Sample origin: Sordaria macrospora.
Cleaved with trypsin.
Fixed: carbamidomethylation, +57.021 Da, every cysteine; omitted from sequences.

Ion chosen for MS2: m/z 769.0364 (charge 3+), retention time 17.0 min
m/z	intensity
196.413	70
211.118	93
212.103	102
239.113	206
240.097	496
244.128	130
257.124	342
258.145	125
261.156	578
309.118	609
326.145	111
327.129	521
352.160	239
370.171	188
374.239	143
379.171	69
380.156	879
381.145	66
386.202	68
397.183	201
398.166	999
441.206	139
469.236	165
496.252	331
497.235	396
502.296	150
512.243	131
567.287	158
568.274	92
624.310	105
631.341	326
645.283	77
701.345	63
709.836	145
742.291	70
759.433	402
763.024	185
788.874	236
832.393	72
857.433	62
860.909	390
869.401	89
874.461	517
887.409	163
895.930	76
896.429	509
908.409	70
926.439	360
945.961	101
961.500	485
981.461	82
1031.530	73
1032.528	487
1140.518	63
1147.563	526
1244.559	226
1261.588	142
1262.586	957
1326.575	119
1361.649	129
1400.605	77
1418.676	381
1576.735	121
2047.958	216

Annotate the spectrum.
261.156	y2
374.239	y3
502.296	y4
631.341	y5
759.433	y6
874.461	y7
961.500	y8
1032.528	y9
1147.563	y10
1262.586	y11
1361.649	y12
1418.676	y13
709.836	y13(2+)
1576.735	y15
788.874	y15(2+)
832.393	y16(2+)
860.909	y17(2+)
896.429	y18(2+)
945.961	y19(2+)
981.461	y20(2+)
257.124	b2
887.409	b10
244.128	y2-NH3
857.433	y7-NH3
1244.559	y11-H2O
239.113	b2-H2O
240.097	b2-NH3
326.145	b3-H2O
327.129	b3-NH3
397.183	b4-H2O
398.166	b4-NH3
496.252	b5-H2O
497.235	b5-NH3
567.287	b6-H2O
568.274	b6-NH3
624.310	b7-H2O
869.401	b10-H2O
926.439	b11-H2O
1140.518	b13-H2O
1326.575	b15-H2O
763.024	prec-H2O(3+)
258.145	int(KE)
386.202	int(KEQ)

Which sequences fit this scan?
QQSAVAGSGTGVDDASN[Deamidated]KEQINK (99%)

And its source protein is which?
Uncharacterized protein (SMACR_00703, A0A8S8ZWT8), residues 21 to 43.